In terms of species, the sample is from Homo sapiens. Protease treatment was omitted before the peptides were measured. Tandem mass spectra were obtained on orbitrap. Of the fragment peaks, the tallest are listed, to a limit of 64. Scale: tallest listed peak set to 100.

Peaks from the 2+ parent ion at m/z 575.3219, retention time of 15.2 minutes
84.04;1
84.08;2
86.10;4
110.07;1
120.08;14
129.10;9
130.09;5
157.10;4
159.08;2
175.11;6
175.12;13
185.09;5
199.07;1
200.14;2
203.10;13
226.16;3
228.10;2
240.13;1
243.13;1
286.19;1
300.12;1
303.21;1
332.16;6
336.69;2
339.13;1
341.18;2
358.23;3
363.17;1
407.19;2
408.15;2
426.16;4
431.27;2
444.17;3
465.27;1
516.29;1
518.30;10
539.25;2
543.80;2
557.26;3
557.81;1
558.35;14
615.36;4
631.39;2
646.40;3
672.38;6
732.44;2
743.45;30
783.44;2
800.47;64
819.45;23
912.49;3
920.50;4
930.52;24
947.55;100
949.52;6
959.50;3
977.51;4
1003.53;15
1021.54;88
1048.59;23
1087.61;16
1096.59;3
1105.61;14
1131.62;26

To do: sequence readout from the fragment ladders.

Precursor m/z 575.3219, charge 2+, neutral mass 1148.629 Da.

For the y series, read from the C-terminus and start from water plus a proton (19.018):
y2 303.21: +284.19 = maybe K + R; order not shown
y3 431.27: +128.06 = Q
y4 518.30: +87.03 = S
y5 646.40: +128.10 = K
y6 743.45: +97.05 = P
y7 800.47: +57.02 = G
y8 947.55: +147.08 = F
y9 1048.59: +101.04 = T
How far from the last y ion to MH+? 101.05 = T

Stepping through the b ions from the N-terminus, beginning from a proton (1.007):
b2 203.10: +202.09 = maybe A + M, or C + V, or T + T; order not shown
b4 407.19: +204.09 = maybe F + G; order not shown
b ion 1003.53: +596.34 = a stretch of undetermined residues
Last b ion to MH+ minus water: 128.10 = K

Joining the ladders at b 1003.53 and y 303.21: 156.10 = R

Peptide: TTFGPKSQRK | calculated mass: 1148.630 Da.

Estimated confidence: very strong, 99%
Marked peaks: [(84.04, "Q-17 immonium"), (84.08, "K-17 immonium"), (120.08, "F immonium"), (129.10, "y1-18"), (130.09, "y1-17"), (175.11, "a2"), (185.09, "b2-18"), (203.10, "b2"), (226.16, "PK internal"), (286.19, "y2-17"), (303.21, "y2"), (332.16, "b3-18"), (407.19, "b4"), (431.27, "y3"), (465.27, "y8-18(2+)"), (516.29, "y9-17(2+)"), (518.30, "y4"), (646.40, "y5"), (743.45, "y6"), (783.44, "y7-17"), (800.47, "y7"), (930.52, "y8-17"), (947.55, "y8"), (1003.53, "b9"), (1048.59, "y9")]